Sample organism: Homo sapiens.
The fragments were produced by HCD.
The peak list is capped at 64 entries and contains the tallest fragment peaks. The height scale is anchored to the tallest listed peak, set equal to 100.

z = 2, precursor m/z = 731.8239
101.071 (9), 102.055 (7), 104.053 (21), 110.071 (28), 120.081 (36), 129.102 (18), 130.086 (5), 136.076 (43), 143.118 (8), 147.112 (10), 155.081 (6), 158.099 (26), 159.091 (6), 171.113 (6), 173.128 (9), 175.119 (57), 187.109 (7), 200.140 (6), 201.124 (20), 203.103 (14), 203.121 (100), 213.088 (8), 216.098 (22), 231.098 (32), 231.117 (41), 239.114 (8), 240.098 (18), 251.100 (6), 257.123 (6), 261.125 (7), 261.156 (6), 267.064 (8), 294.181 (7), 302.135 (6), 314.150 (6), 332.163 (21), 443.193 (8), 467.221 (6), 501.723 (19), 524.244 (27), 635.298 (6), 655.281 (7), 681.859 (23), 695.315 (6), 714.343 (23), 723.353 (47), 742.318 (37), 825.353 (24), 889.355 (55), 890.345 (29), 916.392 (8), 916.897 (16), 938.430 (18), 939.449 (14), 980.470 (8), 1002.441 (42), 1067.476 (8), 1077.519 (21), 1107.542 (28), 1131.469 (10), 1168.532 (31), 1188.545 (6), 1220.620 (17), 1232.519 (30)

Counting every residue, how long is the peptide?
Number of residues: 12.

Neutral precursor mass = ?
The neutral mass is 1461.633 Da, from (m/z − 1.00728) × 2.

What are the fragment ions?
203.12 [a2+], 175.12 [y1+], 889.36 [y7+], 136.08 [Imm-Y], 1002.44 [y8+], 231.12 [b2+], 742.32 [y6+], 231.10 [internal-TE], 1168.53 [y10-CH4SO+], 1232.52 [y10+], 524.24 [y4+], 825.35 [y7-CH4SO+], 104.05 [Imm-M], 332.16 [b3+], 201.12 [internal-VT], 501.72 [y8++], 203.10 [internal-TE-CO], 1131.47 [y9+], 173.13 [internal-VT-CO], 1067.48 [y9-CH4SO+], 443.19 [b4-H2O+], 213.09 [internal-TE-H2O], 261.13 [internal-IM[Oxidation]], 655.28 [y5+], 102.06 [Imm-E], 314.15 [b3-H2O+], 467.22 [y3+]

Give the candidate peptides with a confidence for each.
MVTEIM[Oxidation]SMGYER (prob. 0.99)